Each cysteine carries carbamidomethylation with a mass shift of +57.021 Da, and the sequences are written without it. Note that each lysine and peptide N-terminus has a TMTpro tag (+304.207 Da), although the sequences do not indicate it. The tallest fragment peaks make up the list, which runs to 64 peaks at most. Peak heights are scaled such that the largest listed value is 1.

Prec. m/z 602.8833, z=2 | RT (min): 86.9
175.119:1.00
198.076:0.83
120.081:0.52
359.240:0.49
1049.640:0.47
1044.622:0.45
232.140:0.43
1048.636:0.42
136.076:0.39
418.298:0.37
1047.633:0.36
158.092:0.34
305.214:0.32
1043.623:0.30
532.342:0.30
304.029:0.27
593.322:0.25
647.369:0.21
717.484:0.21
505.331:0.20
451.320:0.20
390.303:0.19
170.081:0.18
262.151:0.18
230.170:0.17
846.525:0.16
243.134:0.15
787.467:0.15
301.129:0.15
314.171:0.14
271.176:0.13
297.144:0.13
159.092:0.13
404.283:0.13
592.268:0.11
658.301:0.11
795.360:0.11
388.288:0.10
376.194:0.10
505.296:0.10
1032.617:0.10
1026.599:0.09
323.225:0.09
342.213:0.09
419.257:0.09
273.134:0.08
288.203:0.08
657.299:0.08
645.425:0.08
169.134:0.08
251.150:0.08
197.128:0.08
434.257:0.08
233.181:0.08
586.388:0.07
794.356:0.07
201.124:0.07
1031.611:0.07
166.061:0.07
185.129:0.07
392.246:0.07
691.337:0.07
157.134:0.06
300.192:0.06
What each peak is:
158.092 y1-17
175.119 y1
271.176 y2-17
288.203 y2
300.192 SVL internal
305.214 intact tag
314.171 LEA internal
342.213 y3-17
359.240 y3
390.303 a1
418.298 b1
505.331 b2
586.388 b3-18
717.484 b4
787.467 y7
846.525 b5
Sequence: ISVLEALR
Conf.: 0.99
Modifications: only the fixed ones
Formula: C48[13C]7H98N12[15N]2O15
Error: +0.7 ppm
Matched intensity: 31%
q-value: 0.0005
Source protein: ATPase family AAA domain-containing protein 3A (Atad3a, Q3KRE0)
Position in protein: 290-297
Organism: Rattus norvegicus
Neutral mass: 1203.752 Da

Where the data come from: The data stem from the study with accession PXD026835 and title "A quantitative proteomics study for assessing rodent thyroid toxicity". The material is from Rattus norvegicus. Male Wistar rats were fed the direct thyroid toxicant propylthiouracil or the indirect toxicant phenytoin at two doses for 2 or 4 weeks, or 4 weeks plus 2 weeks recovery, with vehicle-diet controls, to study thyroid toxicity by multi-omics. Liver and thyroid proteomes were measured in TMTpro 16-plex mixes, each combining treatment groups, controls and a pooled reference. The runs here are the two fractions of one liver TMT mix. Sample conditions: strain: Wistar (RjHan:WI), male; material: liver; fraction: 2. Peptides were generated by digestion with trypsin. MS instrument: Q Exactive HF | fragmentation: HCD.